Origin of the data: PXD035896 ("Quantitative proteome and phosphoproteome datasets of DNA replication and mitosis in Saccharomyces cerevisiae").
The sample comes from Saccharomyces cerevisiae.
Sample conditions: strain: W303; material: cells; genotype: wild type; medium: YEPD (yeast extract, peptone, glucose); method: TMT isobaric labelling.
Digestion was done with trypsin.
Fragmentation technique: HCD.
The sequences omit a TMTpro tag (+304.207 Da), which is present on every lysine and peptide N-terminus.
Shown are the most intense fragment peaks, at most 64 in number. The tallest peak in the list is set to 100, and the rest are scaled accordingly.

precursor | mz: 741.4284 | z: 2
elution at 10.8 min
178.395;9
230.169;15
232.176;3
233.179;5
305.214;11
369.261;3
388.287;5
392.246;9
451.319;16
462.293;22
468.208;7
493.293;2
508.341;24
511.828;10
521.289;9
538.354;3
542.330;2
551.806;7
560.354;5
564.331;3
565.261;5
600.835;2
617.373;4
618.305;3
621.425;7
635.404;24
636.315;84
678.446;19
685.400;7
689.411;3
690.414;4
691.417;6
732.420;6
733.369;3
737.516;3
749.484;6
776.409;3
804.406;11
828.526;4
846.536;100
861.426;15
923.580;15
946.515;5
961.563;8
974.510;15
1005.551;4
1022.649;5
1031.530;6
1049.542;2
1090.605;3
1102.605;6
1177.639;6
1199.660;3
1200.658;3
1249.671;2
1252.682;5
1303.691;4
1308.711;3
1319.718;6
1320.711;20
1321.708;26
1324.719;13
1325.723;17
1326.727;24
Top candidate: SEDPAGLGK, probability 0.99
PTMs: only the fixed ones
Theoretical neutral mass: 1480.8383 Da
Precursor mass error: +2.7 ppm
Cleavages seen: 8 of 8
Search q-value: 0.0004
Protein's organism: Saccharomyces cerevisiae
Ions assigned:
178.395;9 "unassigned"
230.169;15 "unassigned"
232.176;3 "unassigned"
233.179;5 "unassigned"
305.214;11 "tag ion"
369.261;3 "unassigned"
388.287;5 "unassigned"
392.246;9 "b1"
451.319;16 "y1"
462.293;22 "unassigned"
468.208;7 "unassigned"
493.293;2 "a2"
508.341;24 "y2"
511.828;10 "unassigned"
521.289;9 "b2"
538.354;3 "unassigned"
542.330;2 "unassigned"
551.806;7 "unassigned"
560.354;5 "unassigned"
564.331;3 "unassigned"
565.261;5 "unassigned"
600.835;2 "unassigned"
617.373;4 "unassigned"
618.305;3 "b3-H2O"
621.425;7 "y3"
635.404;24 "unassigned"
636.315;84 "b3"
678.446;19 "y4"
685.400;7 "unassigned"
689.411;3 "unassigned"
690.414;4 "unassigned"
691.417;6 "unassigned"
732.420;6 "parent-H2O 2+"
733.369;3 "b4"
737.516;3 "unassigned"
749.484;6 "y5"
776.409;3 "a5"
804.406;11 "b5"
828.526;4 "unassigned"
846.536;100 "y6"
861.426;15 "b6"
923.580;15 "unassigned"
946.515;5 "a7"
961.563;8 "y7"
974.510;15 "b7"
1005.551;4 "unassigned"
1022.649;5 "unassigned"
1031.530;6 "b8"
1049.542;2 "unassigned"
1090.605;3 "y8"
1102.605;6 "unassigned"
1177.639;6 "unassigned"
1199.660;3 "unassigned"
1200.658;3 "unassigned"
1249.671;2 "unassigned"
1252.682;5 "unassigned"
1303.691;4 "unassigned"
1308.711;3 "unassigned"
1319.718;6 "unassigned"
1320.711;20 "unassigned"
1321.708;26 "unassigned"
1324.719;13 "unassigned"
1325.723;17 "unassigned"
1326.727;24 "unassigned"
Further peaks fit a co-eluting peptide: KADVPPPSADPSK [z=3] - y2 538.354, y3 635.404, b3 923.580, y7 1005.551, b4 1022.649, y8 1102.605, y9 1199.660